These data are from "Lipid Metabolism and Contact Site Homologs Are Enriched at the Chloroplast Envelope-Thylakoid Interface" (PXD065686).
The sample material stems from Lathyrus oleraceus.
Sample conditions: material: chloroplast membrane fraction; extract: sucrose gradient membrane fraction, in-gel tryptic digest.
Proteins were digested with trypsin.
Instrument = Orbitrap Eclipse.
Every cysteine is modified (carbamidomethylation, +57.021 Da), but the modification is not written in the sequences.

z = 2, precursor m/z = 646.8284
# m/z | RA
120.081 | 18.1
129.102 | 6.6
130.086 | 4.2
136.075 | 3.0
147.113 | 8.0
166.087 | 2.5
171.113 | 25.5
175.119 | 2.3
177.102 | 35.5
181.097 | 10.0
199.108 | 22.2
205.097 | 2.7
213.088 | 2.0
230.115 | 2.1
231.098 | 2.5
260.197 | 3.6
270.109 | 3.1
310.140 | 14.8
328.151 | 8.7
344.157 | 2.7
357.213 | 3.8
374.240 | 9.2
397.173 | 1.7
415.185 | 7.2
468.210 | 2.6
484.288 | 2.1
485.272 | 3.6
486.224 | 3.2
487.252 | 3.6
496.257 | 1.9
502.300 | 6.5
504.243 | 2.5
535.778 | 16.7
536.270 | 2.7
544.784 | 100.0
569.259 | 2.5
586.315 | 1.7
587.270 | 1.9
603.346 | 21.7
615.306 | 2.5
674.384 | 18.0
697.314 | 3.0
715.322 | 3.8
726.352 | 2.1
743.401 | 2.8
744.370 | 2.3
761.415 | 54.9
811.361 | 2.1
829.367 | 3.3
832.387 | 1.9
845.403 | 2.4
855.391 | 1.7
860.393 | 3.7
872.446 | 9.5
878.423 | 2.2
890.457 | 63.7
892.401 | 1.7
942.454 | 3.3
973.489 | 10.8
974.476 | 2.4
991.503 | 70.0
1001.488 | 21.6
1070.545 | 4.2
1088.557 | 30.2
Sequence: GFPTESATQNLK
Match probability: 99%
Formula: C56H89N15O20; Matched intensity: 89%; Protein's organism: Pisum sativum; Observed mass: 1291.642 Da
Annotated peaks: 120.081 imm. F | 129.102 y1-H2O | 130.086 y1-NH3 | 147.113 y1 | 171.113 int. PT-CO | 177.102 a2 | 181.097 int. PT-H2O | 199.108 int. PT | 205.097 b2 | 213.088 int. TE-H2O | 230.115 int. TQ | 231.098 int. TE | 260.197 y2 | 310.140 int. PTE-H2O | 328.151 int. PTE | 344.157 int. TQN | 357.213 y3-NH3 | 374.240 y3 | 415.185 int. PTES | 484.288 y4-H2O | 485.272 y4-NH3 | 486.224 int. PTESA | 487.252 y9-H2O(2+) | 496.257 y9(2+) | 502.300 y4 | 535.778 y10-H2O(2+) | 536.270 y10-NH3(2+) | 544.784 y10(2+) | 586.315 y5-NH3 | 587.270 int. PTESAT | 603.346 y5 | 674.384 y6 | 743.401 y7-H2O | 761.415 y7 | 872.446 y8-H2O | 890.457 y8 | 973.489 y9-H2O | 974.476 y9-NH3 | 991.503 y9 | 1070.545 y10-H2O | 1088.557 y10